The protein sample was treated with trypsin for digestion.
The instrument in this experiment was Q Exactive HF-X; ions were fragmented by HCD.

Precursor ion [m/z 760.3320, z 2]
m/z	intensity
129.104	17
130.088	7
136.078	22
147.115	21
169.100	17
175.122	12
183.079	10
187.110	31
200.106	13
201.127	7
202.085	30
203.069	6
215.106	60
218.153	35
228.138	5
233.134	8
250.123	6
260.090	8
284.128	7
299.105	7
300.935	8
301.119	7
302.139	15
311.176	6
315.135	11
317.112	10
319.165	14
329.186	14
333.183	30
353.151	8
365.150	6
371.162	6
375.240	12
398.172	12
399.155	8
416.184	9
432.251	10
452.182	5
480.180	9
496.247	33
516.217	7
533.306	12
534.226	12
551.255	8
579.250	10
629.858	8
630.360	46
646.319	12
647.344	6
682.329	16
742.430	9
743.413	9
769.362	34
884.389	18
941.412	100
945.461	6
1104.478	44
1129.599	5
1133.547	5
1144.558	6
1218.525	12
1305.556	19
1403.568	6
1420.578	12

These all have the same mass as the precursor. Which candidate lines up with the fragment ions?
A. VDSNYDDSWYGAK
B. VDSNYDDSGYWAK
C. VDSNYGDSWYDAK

Candidate C.

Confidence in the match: 0.99
Fragment ions: 941.41 [y8] | 215.11 [b2] | 1104.48 [y9] | 218.15 [y2] | 769.36 [y6] | 496.25 [y4] | 187.11 [a2] | 202.09 [SN internal] | 333.18 [y3] | 136.08 [imm Y] | 147.12 [y1] | 1305.56 [y11] | 884.39 [y7] | 129.10 [y1-H2O] | 682.33 [y5] | 302.14 [b3] | 398.17 [b4-H2O] | 1218.53 [y10] | 1420.58 [y12] | 317.11 [DSN internal] | 579.25 [b5] | 416.18 [b4] | 480.18 [DSNY internal] | 551.26 [a5] | 399.16 [b4-NH3] | 260.09 [GDS internal] | 130.09 [y1-NH3] | 284.13 [b3-H2O] | 201.13 [y2-NH3] | 299.11 [DSN-H2O internal] | 203.07 [DS internal] | 365.15 [SNY internal] | 1403.57 [y12-NH3]